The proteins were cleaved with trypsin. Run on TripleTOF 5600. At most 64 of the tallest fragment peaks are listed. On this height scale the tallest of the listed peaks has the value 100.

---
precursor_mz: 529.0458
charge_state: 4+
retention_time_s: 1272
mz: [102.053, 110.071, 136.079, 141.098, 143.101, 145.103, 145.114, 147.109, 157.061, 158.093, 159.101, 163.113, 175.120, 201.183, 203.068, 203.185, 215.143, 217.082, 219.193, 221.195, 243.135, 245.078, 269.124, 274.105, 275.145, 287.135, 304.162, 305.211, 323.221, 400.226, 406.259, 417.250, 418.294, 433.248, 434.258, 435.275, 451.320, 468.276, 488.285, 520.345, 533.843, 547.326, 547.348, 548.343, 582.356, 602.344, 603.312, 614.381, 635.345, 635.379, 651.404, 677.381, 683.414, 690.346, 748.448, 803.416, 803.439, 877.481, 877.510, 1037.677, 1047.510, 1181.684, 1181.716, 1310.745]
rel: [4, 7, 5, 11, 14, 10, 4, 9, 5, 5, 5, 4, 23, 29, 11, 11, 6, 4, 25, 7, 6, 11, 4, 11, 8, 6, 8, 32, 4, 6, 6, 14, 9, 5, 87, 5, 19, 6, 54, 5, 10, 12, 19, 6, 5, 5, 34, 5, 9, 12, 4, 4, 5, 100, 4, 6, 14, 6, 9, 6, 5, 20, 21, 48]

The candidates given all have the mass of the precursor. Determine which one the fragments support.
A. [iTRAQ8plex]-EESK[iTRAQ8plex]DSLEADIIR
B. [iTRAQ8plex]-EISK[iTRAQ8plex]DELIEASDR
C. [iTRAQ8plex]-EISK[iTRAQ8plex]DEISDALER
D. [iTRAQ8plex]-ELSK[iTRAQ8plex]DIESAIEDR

Choice C ([iTRAQ8plex]-EISK[iTRAQ8plex]DEISDALER).

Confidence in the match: 99%
Annotated peaks: 175.120 [y1] | 304.162 [y2] | 417.250 [y3] | 488.285 [y4] | 603.312 [y5] | 690.346 [y6] | 803.439 [y7] | 1047.510 [y9] | 434.258 [b1] | 547.348 [b2] | 533.843 [b4²⁺] | 1181.716 [b5] | 1310.745 [b6] | 158.093 [y1-NH3] | 287.135 [y2-NH3] | 400.226 [y3-NH3] | 582.356 [b5-H2O²⁺] | 406.259 [a1] | 203.068 [internal SD] | 217.082 [internal DE-CO] | 243.135 [internal EI] | 245.078 [internal DE] | 274.105 [internal SDA] | 520.345 [internal SK[iTRAQ8plex]] | 677.381 [internal K[iTRAQ8plex]DE] | 305.211 [whole tag]